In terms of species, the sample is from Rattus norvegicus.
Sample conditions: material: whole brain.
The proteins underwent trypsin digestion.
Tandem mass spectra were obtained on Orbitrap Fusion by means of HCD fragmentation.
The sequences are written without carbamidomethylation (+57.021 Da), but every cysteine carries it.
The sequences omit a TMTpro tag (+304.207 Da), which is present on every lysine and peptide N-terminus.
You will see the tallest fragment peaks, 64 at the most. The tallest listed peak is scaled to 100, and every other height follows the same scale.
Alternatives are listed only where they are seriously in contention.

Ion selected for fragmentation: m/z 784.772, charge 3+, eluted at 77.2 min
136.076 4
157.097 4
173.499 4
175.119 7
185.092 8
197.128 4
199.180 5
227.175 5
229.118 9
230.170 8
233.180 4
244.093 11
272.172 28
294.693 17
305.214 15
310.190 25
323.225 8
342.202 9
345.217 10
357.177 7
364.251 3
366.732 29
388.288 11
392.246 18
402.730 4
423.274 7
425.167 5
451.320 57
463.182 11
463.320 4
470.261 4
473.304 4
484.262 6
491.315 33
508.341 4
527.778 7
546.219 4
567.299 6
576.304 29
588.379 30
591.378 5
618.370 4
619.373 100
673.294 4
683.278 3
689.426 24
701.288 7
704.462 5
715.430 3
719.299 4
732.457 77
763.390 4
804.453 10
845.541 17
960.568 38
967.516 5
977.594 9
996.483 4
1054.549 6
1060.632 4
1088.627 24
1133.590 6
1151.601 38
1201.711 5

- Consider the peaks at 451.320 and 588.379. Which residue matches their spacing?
  Taking the difference yields 137.059, in agreement with histidine (H), residue mass 137.059.

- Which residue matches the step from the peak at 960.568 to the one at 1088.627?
  The gap equals 128.059 and corresponds to glutamine (Q), which has a residue mass of 128.059.

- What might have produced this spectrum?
  SVQLLDQIPSYDTHK [very strong, 99%]

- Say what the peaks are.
  136.076 -> imm(Y) | 157.097 -> internal PS-CO | 185.092 -> internal PS | 199.180 -> internal LL-CO | 227.175 -> internal LL | 229.118 -> internal LD | 244.093 -> internal DQ | 294.693 -> y2++ | 305.214 -> cleaved tag | 342.202 -> internal LLD | 345.217 -> y3++ | 357.177 -> internal LDQ | 364.251 -> a1+ | 392.246 -> b1+ | 402.730 -> y4++ | 451.320 -> y1+ | 463.182 -> internal PSYD | 463.320 -> a2+ | 470.261 -> internal QLLD | 473.304 -> b2-H2O+ | 484.262 -> y5++ | 491.315 -> b2+ | 527.778 -> y6++ | 567.299 -> y7-H2O++ | 576.304 -> y7++ | 588.379 -> y2+ | 591.378 -> a3+ | 619.373 -> b3+ | 689.426 -> y3+ | 701.288 -> internal PSYDTH | 704.462 -> a4+ | 715.430 -> b4-NH3+ | 732.457 -> b4+ | 804.453 -> y4+ | 845.541 -> b5+ | 960.568 -> b6+ | 967.516 -> y5+ | 1054.549 -> y6+ | 1060.632 -> a7+ | 1088.627 -> b7+ | 1133.590 -> y7-H2O+ | 1151.601 -> y7+ | 1201.711 -> b8+

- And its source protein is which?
  Tuberin (Tsc2, P49816), residues 1532 to 1546.

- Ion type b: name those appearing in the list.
  b1, b2, b3, b4, b5, b6, b7 and b8.